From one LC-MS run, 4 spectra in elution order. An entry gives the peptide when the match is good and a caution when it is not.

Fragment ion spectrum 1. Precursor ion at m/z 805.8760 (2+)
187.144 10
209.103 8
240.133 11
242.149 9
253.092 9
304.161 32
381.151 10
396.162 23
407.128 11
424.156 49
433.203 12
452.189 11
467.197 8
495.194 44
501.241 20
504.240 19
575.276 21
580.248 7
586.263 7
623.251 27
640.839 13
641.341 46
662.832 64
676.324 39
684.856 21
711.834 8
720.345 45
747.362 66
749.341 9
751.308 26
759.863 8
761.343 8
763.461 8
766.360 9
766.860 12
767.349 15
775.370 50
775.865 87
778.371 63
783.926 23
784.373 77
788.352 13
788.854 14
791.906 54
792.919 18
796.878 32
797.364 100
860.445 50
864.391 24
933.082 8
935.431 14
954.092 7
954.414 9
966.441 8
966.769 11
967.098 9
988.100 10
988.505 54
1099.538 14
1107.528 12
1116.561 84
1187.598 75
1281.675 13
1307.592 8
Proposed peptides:
* [Carbamyl]-QDHAQQLATAAEER (confidence 99%)
Fragment annotation: int. HA at 209.103 | int. QL at 242.149 | int. DH at 253.092 | y2 at 304.161 | a3 at 396.162 | b3-NH3 at 407.128 | b3 at 424.156 | y3 at 433.203 | int. DHAQ at 452.189 | a4 at 467.197 | b4 at 495.194 | y4 at 504.240 | y5 at 575.276 | b5 at 623.251 | y12²⁺ at 662.832 | y6 at 676.324 | y13-NH3²⁺ at 711.834 | y13²⁺ at 720.345 | y7 at 747.362 | b6 at 751.308 | p-H2O²⁺ at 796.878 | p-NH3²⁺ at 797.364 | y8 at 860.445 | b7 at 864.391 | b8 at 935.431 | y9 at 988.505 | y10-NH3 at 1099.538 | y10 at 1116.561 | y11 at 1187.598 | b12 at 1307.592

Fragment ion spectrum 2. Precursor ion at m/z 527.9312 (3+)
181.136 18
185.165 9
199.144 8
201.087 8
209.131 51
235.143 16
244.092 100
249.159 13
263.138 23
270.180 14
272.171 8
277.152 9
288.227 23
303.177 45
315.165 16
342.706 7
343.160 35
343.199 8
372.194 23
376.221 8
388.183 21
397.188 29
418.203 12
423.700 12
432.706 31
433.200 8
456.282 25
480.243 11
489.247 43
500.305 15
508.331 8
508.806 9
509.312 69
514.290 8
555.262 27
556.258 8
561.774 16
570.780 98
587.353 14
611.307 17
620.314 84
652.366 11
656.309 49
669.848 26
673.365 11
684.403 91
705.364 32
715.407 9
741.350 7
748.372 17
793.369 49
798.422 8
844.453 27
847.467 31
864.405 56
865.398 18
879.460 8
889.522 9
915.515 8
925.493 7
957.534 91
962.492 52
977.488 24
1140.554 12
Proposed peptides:
* [Carbamyl]-EAVVYLAHTHDGAR (confidence 99%)
Fragment annotation: int. VV at 199.144 | int. VY-CO at 235.143 | b2 at 244.092 | int. YL-CO at 249.159 | int. VY at 263.138 | int. AVV at 270.180 | int. YL at 277.152 | y3 at 303.177 | a3 at 315.165 | b3 at 343.160 | int. VYL at 376.221 | y7-H2O²⁺ at 388.183 | y7²⁺ at 397.188 | y4 at 418.203 | y8-H2O²⁺ at 423.700 | y8²⁺ at 432.706 | y9-H2O²⁺ at 480.243 | y9²⁺ at 489.247 | y5 at 555.262 | y10-H2O²⁺ at 561.774 | y10²⁺ at 570.780 | y11-H2O²⁺ at 611.307 | y11²⁺ at 620.314 | y6 at 656.309 | y12²⁺ at 669.848 | y13²⁺ at 705.364 | y7 at 793.369 | y8 at 864.405 | y9 at 977.488 | y10 at 1140.554

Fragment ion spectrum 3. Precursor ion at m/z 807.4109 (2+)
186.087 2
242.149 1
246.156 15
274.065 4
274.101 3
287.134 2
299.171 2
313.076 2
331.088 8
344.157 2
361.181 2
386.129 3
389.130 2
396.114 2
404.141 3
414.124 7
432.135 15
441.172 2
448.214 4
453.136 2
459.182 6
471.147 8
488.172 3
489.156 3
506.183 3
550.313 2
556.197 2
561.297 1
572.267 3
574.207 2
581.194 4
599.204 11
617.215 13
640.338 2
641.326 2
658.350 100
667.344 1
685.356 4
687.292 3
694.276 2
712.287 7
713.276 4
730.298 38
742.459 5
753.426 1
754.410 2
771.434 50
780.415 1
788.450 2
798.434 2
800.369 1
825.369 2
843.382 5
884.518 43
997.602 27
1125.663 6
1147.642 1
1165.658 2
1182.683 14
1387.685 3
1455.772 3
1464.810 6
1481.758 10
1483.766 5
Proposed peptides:
* [Carbamyl]-DDGTGQLLLPLSDAR (confidence 99%)
Fragment annotation: int. GQ at 186.087 | int. QL at 242.149 | y2 at 246.156 | b2 at 274.065 | int. DGT at 274.101 | int. TGQ at 287.134 | int. GQL at 299.171 | b3-H2O at 313.076 | b3 at 331.088 | y3-NH3 at 344.157 | y3 at 361.181 | a4 at 404.141 | b4-H2O at 414.124 | b4 at 432.135 | y4 at 448.214 | b5-H2O at 471.147 | b5 at 489.156 | y5 at 561.297 | b6-H2O at 599.204 | b6 at 617.215 | y6-H2O at 640.338 | y6-NH3 at 641.326 | y6 at 658.350 | b7-H2O at 712.287 | b7-NH3 at 713.276 | b7 at 730.298 | y7-H2O at 753.426 | y7-NH3 at 754.410 | y7 at 771.434 | b8-H2O at 825.369 | b8 at 843.382 | y8 at 884.518 | y9 at 997.602 | y10 at 1125.663 | y11-NH3 at 1165.658 | y11 at 1182.683 | y14 at 1455.772

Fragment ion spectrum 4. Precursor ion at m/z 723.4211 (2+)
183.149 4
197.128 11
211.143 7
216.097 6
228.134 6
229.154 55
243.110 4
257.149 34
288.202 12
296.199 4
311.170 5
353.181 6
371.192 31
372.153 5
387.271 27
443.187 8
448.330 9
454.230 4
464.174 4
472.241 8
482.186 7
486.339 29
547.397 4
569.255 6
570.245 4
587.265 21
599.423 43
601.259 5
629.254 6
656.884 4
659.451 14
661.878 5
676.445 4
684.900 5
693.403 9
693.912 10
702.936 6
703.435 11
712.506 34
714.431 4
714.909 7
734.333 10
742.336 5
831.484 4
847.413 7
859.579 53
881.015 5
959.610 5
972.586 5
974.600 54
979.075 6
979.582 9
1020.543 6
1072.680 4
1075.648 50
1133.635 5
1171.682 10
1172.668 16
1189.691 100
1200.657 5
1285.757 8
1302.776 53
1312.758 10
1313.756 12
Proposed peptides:
* [Acetyl]-DVNTDFLLILLK (confidence 55%)
* DVNTDFLLILLK[Acetyl] (confidence 5%)
* another sequence or form (confidence 40%)
Fragment annotation (best match): p-NH3²⁺ at 714.909

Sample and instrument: The sample was prepared from Homo sapiens. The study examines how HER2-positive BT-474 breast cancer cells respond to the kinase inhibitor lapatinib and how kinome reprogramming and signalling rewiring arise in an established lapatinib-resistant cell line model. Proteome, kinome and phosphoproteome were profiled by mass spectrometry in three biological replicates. Sample details: strain: BT-474; material: cultured breast cancer cells; extract: full proteome, hydrophilic strong anion exchange fractionation; fraction: 12. The peptides come from proteins digested with trypsin. The method of fragmentation was HCD.